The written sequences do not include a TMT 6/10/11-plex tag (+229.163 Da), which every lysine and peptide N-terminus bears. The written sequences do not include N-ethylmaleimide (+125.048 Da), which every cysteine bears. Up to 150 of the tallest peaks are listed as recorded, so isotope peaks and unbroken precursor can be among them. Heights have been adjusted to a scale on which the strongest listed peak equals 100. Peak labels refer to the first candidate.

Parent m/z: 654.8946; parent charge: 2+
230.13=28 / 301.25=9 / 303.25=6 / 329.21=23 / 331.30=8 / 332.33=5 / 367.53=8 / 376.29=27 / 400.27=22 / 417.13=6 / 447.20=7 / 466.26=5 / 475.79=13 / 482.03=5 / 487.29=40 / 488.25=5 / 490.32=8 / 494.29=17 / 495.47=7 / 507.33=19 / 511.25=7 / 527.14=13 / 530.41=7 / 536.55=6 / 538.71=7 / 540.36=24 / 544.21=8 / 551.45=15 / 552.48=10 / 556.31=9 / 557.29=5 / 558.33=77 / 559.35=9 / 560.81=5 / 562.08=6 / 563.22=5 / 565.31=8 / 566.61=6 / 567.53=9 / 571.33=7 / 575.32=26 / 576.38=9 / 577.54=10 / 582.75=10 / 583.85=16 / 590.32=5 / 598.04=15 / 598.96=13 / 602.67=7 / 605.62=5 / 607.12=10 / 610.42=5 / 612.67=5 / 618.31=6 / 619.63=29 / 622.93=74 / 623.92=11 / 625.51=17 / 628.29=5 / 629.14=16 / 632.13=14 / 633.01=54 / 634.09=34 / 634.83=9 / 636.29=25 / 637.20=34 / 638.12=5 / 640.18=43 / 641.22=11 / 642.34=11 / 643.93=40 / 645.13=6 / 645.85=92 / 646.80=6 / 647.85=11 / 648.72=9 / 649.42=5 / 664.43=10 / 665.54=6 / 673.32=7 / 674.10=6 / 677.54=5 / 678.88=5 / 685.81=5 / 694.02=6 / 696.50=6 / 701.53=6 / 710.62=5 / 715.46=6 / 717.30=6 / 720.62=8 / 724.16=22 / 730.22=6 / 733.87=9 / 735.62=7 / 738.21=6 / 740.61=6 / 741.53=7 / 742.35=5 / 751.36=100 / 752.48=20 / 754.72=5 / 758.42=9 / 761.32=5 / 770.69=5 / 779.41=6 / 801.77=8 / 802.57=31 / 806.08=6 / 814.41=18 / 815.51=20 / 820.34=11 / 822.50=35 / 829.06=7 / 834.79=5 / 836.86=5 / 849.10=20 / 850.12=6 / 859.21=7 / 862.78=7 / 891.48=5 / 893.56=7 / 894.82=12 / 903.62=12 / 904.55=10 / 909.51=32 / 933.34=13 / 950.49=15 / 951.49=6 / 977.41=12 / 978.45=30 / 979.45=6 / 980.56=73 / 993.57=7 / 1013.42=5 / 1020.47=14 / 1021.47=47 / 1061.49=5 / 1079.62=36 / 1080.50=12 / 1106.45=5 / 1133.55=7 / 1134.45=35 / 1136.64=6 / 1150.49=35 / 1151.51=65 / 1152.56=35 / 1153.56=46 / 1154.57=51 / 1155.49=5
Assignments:
301.25: a1
329.21: b1
376.29: y1
400.27: b2
487.29: b3
488.25: b3 iso1
490.32: y2-NH3
507.33: y2
540.36: b4-H2O
558.33: b4
559.35: b4 iso1
645.85: parent-H2O++
751.36: y4
752.48: y4 iso1
802.57: b6
822.50: y5
891.48: y6-H2O
909.51: y6
980.56: y7
Best match: VASAPFMK - 98%
Elemental formula: C55[13C]8H103N11[15N]2O14S
Calculated mass: 1307.7677 Da
Precursor mass error: +5.3 ppm
Share of listed intensity explained: 28%
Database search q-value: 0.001
Species: Mus musculus
Neutral mass: 1307.775 Da

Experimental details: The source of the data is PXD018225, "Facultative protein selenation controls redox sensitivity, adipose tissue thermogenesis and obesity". The sample was prepared from Mus musculus. Protease for the digest: trypsin. Measured on LTQ Orbitrap Velos (CID). MS2 resolution: low (0.5 m/z tolerance).